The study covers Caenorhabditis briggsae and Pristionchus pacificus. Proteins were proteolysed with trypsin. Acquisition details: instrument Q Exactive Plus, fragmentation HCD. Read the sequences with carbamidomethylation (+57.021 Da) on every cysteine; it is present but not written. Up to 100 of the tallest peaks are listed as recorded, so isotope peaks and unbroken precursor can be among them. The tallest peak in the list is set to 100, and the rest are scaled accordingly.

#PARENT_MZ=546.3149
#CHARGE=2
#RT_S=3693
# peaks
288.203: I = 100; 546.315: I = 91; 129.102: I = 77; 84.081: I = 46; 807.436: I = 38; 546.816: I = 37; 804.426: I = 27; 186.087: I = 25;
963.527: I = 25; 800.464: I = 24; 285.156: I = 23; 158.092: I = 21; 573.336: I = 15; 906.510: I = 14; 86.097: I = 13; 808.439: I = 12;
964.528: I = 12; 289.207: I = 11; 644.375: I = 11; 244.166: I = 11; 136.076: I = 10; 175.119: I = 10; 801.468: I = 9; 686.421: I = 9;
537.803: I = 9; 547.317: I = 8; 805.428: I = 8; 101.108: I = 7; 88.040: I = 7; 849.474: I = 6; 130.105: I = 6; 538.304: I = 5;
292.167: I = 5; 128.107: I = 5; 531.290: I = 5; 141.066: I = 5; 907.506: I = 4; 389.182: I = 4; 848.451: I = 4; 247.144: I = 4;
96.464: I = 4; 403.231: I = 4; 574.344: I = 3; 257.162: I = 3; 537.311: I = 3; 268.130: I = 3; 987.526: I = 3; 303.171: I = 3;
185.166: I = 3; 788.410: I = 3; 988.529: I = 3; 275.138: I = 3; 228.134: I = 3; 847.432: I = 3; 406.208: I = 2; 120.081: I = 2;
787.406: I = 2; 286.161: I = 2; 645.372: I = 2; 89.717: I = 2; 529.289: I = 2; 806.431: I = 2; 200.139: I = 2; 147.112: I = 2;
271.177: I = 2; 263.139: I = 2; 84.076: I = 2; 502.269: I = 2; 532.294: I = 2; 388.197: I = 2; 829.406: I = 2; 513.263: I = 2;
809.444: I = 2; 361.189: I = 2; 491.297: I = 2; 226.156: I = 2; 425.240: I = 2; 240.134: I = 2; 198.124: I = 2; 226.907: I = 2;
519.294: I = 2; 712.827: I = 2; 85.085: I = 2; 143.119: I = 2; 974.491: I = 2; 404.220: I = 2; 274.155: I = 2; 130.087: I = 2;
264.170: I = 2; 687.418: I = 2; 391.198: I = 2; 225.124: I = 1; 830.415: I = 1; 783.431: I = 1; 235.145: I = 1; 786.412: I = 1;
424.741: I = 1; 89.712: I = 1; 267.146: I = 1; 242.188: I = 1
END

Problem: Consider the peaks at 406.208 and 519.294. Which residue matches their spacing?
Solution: The two peaks differ by 113.086; this matches leucine or isoleucine (L/I), residue mass 113.084.

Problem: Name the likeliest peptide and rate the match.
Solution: KYNLGLDIR (99%)

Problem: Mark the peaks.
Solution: 84.081 imm(K-17); 85.085 imm(K-17) iso1; 86.097 imm(L/I); 88.040 imm(D); 101.108 a1; 136.076 imm(Y); 158.092 y1-17; 175.119 y1; 200.139 int NL-28; 228.134 int NL; 264.170 a2; 271.177 y2-17; 274.155 b2-18; 275.138 b2-17; 288.203 y2; 289.207 y2 iso1; 292.167 b2; 388.197 b3-18; 389.182 b3-17; 391.198 int YNL; 403.231 y3; 406.208 b3; 491.297 a4; 502.269 b4-17; 519.294 b4; 537.311 precursor-18(2+); 537.803 precursor-17(2+); 538.304 precursor-17(2+) iso1; 546.315 precursor(2+); 546.816 precursor(2+) iso1; 547.317 precursor(2+) iso2; 573.336 y5; 574.344 y5 iso1; 686.421 y6; 687.418 y6 iso1; 783.431 y7-17; 786.412 b7-18; 787.406 b7-17; 800.464 y7; 801.468 y7 iso1; 804.426 b7; 805.428 b7 iso1; 806.431 b7 iso2; 963.527 y8; 964.528 y8 iso1
Likely co-fragmented peptide: NAVYLQDIR, 2+, precursor 546.30. Ions: 186.087 b2; 285.156 b3; 531.290 y4; 644.375 y5; 807.436 y6; 906.510 y7